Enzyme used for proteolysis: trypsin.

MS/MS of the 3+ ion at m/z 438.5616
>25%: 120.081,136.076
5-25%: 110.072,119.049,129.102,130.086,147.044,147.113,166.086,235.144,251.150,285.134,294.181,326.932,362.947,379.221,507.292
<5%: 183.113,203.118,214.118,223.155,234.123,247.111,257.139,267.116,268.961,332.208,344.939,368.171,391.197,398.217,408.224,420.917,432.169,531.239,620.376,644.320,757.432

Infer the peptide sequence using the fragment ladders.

The precursor's neutral mass is 1312.663 Da, given m/z 438.5616 and charge 3+.

y ladder, starting at 19.018 for water plus a proton, read from the C-terminus:
y1 147.113: +128.095 = K
y2 294.181: +147.068 = F
y3 408.224: +114.043 = N
y4 507.292: +99.068 = V
y5 620.376: +113.084 = L/I
y6 757.432: +137.056 = H
Delta mass, final y ion to intact peptide (MH+): 556.24 = unidentified residues

Result: [556.24]HLVNFK, incomplete where a mass is shown. Any L could be I.

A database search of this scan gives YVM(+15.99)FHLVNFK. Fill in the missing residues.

- YVM(+15.99)F: calculated 556.236, observed 556.24
Its calculated mass is 1312.664 Da, and the precursor gives 1312.663.

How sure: 99%
Matched peaks:
- 110.072: H immonium
- 120.081: F immonium
- 129.102: y1-18
- 130.086: y1-17
- 136.076: Y immonium
- 147.113: y1
- 214.118: internal-VN
- 223.155: internal-HL-28
- 235.144: a2
- 247.111: internal-VM(+15.99)
- 251.150: internal-HL
- 257.139: internal-FH-28
- 285.134: internal-FH
- 294.181: y2
- 379.221: y6^2+
- 391.197: y3-17
- 398.217: internal-FHL
- 408.224: y3
- 432.169: internal-M(+15.99)FH
- 507.292: y4
- 531.239: internal-VM(+15.99)FH
- 620.376: y5
- 757.432: y6